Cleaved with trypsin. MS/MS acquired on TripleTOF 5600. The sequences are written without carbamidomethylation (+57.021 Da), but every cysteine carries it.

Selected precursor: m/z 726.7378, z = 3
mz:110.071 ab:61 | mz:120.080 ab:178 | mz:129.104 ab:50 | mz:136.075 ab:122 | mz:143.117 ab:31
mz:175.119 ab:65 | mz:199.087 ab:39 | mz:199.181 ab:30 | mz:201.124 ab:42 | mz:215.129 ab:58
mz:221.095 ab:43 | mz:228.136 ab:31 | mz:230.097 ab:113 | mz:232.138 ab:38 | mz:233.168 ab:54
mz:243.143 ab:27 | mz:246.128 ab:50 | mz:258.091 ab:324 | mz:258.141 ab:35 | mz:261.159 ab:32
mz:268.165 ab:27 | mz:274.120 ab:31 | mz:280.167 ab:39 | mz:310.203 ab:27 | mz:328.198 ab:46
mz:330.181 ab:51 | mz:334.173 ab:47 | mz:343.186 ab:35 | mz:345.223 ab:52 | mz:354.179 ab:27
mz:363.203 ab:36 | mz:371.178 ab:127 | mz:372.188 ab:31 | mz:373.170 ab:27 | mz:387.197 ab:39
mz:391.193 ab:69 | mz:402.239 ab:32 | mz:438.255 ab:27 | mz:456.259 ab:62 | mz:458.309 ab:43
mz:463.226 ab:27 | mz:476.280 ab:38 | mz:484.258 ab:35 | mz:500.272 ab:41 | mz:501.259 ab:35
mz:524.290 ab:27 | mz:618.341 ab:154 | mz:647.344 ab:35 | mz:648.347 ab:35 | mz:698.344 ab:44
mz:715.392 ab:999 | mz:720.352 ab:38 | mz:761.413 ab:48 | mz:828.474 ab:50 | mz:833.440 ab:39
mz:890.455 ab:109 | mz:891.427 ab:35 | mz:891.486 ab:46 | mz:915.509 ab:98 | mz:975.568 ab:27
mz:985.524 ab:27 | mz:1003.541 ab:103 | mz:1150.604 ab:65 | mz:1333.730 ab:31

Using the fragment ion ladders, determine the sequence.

Precursor m/z 726.7378 at 3+ works out to 2177.192 Da neutral mass.

Reading the y ions from the C-terminus, with water plus a proton (19.018) as the start:
y1 175.119: +156.101 = R
y2 232.138: +57.019 = G
y3 345.223: +113.085 = L/I
y4 458.309: +113.086 = L/I
y5 618.341: +160.032 = C(+57.02)
y6 715.392: +97.051 = P
y7 828.474: +113.082 = L/I
y8 915.509: +87.035 = S
The last y ion falls 1262.69 short of MH+, which corresponds to a gap (residues unknown)

b ladder (N-terminus first), start = proton (1.007):
b ion 334.173: +333.166 = perhaps F + W (order unknown)
b ion 391.193: +57.020 = G
b ion 761.413: +370.220 = a gap (residues unknown)
b ion 890.455: +129.042 = E
b ion 1003.541: +113.086 = L/I
b ion 1150.604: +147.063 = F

b 1150.604 plus y 915.509 differs from the neutral mass plus two protons by 113.09 = L/I

From these steps alone: <gap 333.166>G<gap 370.220>ELFLSLPCLLGR. I and L are not distinguished.

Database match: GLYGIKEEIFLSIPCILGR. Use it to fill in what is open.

333.166 Da is GLY, whose residues add up to 333.169.
370.220 Da is IKE, whose residues add up to 370.222.
Calculated mass 2177.192 Da; observed 2177.192 Da.

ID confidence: 99%
Fragment assignments: 120.080 is F immonium; 136.075 is Y immonium; 143.117 is a2; 175.119 is y1; 201.124 is int. LS; 230.097 is int. PC-CO; 232.138 is y2; 246.128 is int. CI-CO; 258.091 is int. PC; 261.159 is int. IF; 274.120 is int. CI; 328.198 is y3-NH3; 334.173 is b3; 345.223 is y3; 363.203 is a4; 391.193 is b4; 458.309 is y4; 484.258 is int. IPCI; 500.272 is int. IKEE; 618.341 is y5; 715.392 is y6; 761.413 is b7; 828.474 is y7; 890.455 is b8; 915.509 is y8; 985.524 is b9-H2O; 1003.541 is b9; 1150.604 is b10; 1333.730 is b12-NH3